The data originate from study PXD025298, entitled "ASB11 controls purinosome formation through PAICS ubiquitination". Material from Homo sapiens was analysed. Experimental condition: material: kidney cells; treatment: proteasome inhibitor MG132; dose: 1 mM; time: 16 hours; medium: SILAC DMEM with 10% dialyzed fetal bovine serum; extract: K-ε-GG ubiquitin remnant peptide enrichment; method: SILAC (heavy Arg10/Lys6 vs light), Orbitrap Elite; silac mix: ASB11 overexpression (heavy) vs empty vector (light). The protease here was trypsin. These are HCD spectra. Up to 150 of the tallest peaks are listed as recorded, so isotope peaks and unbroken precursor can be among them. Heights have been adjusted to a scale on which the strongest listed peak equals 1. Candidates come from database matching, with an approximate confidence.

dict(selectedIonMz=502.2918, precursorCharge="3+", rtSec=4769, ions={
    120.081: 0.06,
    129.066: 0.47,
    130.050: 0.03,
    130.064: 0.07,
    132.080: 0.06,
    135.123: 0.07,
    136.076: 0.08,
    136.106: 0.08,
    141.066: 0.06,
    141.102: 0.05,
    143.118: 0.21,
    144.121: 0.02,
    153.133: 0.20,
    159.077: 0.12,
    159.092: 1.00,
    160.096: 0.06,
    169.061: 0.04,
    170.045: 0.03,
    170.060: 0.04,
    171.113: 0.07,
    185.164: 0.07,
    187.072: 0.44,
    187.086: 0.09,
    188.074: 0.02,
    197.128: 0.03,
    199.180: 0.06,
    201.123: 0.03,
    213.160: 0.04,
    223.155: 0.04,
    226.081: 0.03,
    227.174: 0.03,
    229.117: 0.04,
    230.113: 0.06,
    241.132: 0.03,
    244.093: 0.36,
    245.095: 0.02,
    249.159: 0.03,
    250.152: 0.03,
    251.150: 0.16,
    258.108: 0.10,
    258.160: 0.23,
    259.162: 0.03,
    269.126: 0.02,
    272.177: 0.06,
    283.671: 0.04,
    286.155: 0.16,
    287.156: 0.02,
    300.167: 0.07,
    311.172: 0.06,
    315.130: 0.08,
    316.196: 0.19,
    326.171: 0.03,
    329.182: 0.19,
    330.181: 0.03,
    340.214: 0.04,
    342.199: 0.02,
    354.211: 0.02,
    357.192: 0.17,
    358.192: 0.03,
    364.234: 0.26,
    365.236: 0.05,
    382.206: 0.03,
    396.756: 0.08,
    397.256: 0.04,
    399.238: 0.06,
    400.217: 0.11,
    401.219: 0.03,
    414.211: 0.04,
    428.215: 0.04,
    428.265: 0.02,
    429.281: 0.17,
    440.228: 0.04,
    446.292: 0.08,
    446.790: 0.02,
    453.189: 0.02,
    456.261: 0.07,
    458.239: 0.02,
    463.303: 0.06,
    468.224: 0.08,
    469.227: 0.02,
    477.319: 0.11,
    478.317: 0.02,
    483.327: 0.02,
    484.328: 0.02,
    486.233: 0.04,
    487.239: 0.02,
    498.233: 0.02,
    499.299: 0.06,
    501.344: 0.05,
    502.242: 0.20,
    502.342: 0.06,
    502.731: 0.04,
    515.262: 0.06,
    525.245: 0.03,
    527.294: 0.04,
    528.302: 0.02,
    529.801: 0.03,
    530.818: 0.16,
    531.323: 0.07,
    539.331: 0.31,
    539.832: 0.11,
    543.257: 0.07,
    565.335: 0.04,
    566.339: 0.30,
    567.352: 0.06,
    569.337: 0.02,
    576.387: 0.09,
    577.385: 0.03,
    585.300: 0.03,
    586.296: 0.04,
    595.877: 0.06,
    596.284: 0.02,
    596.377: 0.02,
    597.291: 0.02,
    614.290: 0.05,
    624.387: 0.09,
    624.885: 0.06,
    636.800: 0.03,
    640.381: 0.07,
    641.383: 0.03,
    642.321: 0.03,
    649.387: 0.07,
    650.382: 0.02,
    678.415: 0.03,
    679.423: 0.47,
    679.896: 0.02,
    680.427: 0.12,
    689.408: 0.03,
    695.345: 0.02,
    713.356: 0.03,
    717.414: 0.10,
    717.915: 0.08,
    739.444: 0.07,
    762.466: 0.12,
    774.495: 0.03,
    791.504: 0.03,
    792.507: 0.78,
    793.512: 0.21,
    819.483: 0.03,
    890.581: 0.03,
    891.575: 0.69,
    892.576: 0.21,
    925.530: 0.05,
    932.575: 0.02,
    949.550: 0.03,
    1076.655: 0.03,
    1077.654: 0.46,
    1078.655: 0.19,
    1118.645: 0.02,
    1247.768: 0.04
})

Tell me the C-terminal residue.
Lysine (K).

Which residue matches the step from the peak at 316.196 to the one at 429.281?
Between the peaks lies a gap of 113.085, matching leucine or isoleucine (L/I), for which the residue mass is 113.084.

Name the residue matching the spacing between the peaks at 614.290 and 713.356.
Gap: 99.066 | Match: valine (V) | Residue mass: 99.068

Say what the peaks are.
129.066 [b2] | 135.123 [y1-18] | 136.076 [imm. Y] | 136.106 [y1-17] | 143.118 [GL-28 internal] | 144.121 [GL-28 internal iso1] | 153.133 [y1] | 159.077 [GE-28 internal] | 159.092 [imm. W] | 160.096 [imm. W iso1] | 169.061 [GE-18 internal] | 171.113 [GL internal] | 185.164 [VI-28 internal] | 187.072 [GE internal] | 188.074 [GE internal iso1] | 199.180 [IL-28 internal] | 213.160 [VI internal] | 223.155 [LH-28 internal] | 226.081 [GEG-18 internal] | 227.174 [IL internal] | 230.113 [a3] | 244.093 [GEG internal] | 245.095 [GEG internal iso1] | 251.150 [LH internal] | 258.108 [b3] | 258.160 [WV-28 internal] | 259.162 [WV-28 internal iso1] | 272.177 [LW-28 internal] | 283.671 [y4(2+)] | 286.155 [WV internal] | 287.156 [WV internal iso1] | 300.167 [LW internal] | 315.130 [b4] | 316.196 [y2] | 340.214 [y5(2+)] | 357.192 [GLW internal] | 358.192 [GLW internal iso1] | 364.234 [ILH internal] | 365.236 [ILH internal iso1] | 396.756 [y6(2+)] | 397.256 [y6(2+) iso1] | 399.238 [LWV internal] | 400.217 [a5] | 401.219 [a5 iso1] | 414.211 [HLY internal] | 428.215 [b5] | 429.281 [y3] | 446.292 [y7(2+)] | 446.790 [y7(2+) iso1] | 456.261 [GLWV internal] | 463.303 [VILH internal] | 477.319 [ILHL internal] | 478.317 [ILHL internal iso1] | 486.233 [EGLW internal] | 487.239 [EGLW internal iso1] | 527.294 [LHLY internal] | 528.302 [LHLY internal iso1] | 530.818 [y8-17(2+)] | 531.323 [y8-17(2+) iso1] | 539.331 [y8(2+)] | 539.832 [y8(2+) iso1] | 566.339 [y4] | 567.352 [y4 iso1] | 586.296 [a6] | 595.877 [y9(2+)] | 596.284 [b6-18] | 596.377 [y9(2+) iso1] | 614.290 [b6] | 624.387 [y10(2+)] | 624.885 [y10(2+) iso1] | 679.423 [y5] | 679.896 [y11-18(2+)] | 680.427 [y5 iso1] | 695.345 [b7-18] | 713.356 [b7] | 717.414 [y12(2+)] | 717.915 [y12(2+) iso1] | 792.507 [y6] | 793.512 [y6 iso1] | 891.575 [y7] | 892.576 [y7 iso1] | 1077.654 [y8] | 1078.655 [y8 iso1] | 1247.768 [y10]

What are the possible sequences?
AGEGLWVILHLYK[Label:13C(6)] [0.99]

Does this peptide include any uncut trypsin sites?
No missed sites.

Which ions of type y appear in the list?
y1, y2, y3, y4, y5, y6, y7, y8, y9, y10 and y12.

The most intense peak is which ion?
That peak, m/z 159.092, is imm. W: the immonium ion of tryptophan.